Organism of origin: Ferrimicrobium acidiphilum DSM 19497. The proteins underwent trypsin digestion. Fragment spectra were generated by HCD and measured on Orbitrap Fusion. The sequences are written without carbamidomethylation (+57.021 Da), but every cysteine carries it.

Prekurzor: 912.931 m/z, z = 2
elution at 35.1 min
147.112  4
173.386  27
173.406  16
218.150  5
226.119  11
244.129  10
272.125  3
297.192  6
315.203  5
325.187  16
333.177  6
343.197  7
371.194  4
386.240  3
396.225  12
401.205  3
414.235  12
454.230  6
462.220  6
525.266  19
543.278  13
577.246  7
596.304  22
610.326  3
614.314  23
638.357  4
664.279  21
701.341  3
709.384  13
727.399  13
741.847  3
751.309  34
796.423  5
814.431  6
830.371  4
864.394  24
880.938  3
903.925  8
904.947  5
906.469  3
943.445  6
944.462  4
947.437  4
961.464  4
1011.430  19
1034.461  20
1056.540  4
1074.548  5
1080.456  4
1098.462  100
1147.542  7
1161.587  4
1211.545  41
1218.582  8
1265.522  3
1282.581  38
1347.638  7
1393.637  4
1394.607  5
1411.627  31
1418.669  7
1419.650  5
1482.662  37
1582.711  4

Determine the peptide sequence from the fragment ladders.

Precursor neutral mass is 1823.847 Da (m/z 912.931, charge state 2+).

y ions, from the C-terminus, starting at water plus a proton (19.018):
y1 147.112: +128.094 = K
y2 218.150: +71.038 = A
y3 333.177: +115.027 = D
y4 462.220: +129.043 = E
y5 577.246: +115.026 = D
y6 664.279: +87.033 = S
y7 751.309: +87.030 = S
y8 864.394: +113.085 = L/I
y9 1011.430: +147.036 = M(+15.99)
y10 1098.462: +87.032 = S
y11 1211.545: +113.083 = L/I
y12 1282.581: +71.036 = A
y13 1411.627: +129.046 = E
y14 1482.662: +71.035 = A
The last y ion falls 342.19 short of MH+, which corresponds to a gap that could be R + W

b series read N-terminus first; origin at a proton (1.007):
b ion 244.129: +243.122 = a gap that could be D + K, or R + S
b ion 343.197: +99.068 = V
b ion 414.235: +71.038 = A
b ion 543.278: +129.043 = E
b ion 614.314: +71.036 = A
b ion 727.399: +113.085 = L/I
b ion 814.431: +87.032 = S
b ion 961.464: +147.033 = M(+15.99)
b ion 1074.548: +113.084 = L/I
b ion 1161.587: +87.039 = S

Putting the steps together: [243.122]VAEALSM(ox)LSSDEDAK. This is not a full sequence. I and L are not distinguished.

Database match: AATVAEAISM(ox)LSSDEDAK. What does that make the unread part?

AAT accounts for the 243.122 gap (calc. 243.122).
Its calculated mass is 1823.846 Da, and the precursor gives 1823.847.

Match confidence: 99%
Fragment ions:
| m/z | ion |
|---|---|
| 147.112 | y1+ |
| 218.150 | y2+ |
| 226.119 | b3-H2O+ |
| 244.129 | b3+ |
| 272.125 | int(AEA) |
| 315.203 | a4+ |
| 325.187 | b4-H2O+ |
| 333.177 | y3+ |
| 343.197 | b4+ |
| 371.194 | int(VAEA) |
| 386.240 | a5+ |
| 396.225 | b5-H2O+ |
| 401.205 | int(TVAE) |
| 414.235 | b5+ |
| 462.220 | y4+ |
| 525.266 | b6-H2O+ |
| 543.278 | b6+ |
| 577.246 | y5+ |
| 596.304 | b7-H2O+ |
| 614.314 | b7+ |
| 664.279 | y6+ |
| 709.384 | b8-H2O+ |
| 727.399 | b8+ |
| 751.309 | y7+ |
| 796.423 | b9-H2O+ |
| 814.431 | b9+ |
| 864.394 | y8+ |
| 903.925 | precursor-H2O++ |
| 947.437 | y9-CH4SO+ |
| 961.464 | b10+ |
| 1011.430 | y9+ |
| 1034.461 | y10-CH4SO+ |
| 1056.540 | b11-H2O+ |
| 1074.548 | b11+ |
| 1080.456 | y10-H2O+ |
| 1098.462 | y10+ |
| 1147.542 | y11-CH4SO+ |
| 1161.587 | b12+ |
| 1211.545 | y11+ |
| 1218.582 | y12-CH4SO+ |
| 1282.581 | y12+ |
| 1394.607 | y13-NH3+ |
| 1411.627 | y13+ |
| 1418.669 | y14-CH4SO+ |
| 1482.662 | y14+ |